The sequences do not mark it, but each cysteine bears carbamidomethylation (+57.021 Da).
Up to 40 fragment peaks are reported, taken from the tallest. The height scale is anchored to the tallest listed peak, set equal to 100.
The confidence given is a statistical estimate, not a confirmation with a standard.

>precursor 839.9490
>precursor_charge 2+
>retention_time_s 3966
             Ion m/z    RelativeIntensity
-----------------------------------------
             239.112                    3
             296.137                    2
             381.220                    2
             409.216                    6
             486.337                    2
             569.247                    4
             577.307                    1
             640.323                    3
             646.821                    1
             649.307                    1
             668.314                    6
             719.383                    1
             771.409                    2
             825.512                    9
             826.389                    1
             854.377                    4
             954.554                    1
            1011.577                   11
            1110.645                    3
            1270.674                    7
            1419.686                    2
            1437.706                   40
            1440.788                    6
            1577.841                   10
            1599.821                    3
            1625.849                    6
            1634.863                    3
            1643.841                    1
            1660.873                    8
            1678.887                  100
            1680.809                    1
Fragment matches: 239.112 [b2], 296.137 [b3], 381.220 [a4], 409.216 [b4], 486.337 [y4], 569.247 [b5], 640.323 [a6], 646.821 [b12^2+], 668.314 [b6], 825.512 [y7], 854.377 [b8], 954.554 [y8], 1011.577 [y9], 1110.645 [y10], 1270.674 [y11], 1440.788 [y13], 1577.841 [y14], 1678.887 [p]
Call: THGICVGEPLEVIVR [0.98]
PTMs: only the fixed ones | Monoisotopic mass: 1677.8872 Da | Bond coverage: 10 of 14

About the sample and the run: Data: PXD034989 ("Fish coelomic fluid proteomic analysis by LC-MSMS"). Digestion: trypsin. Which instrument? timsTOF Pro.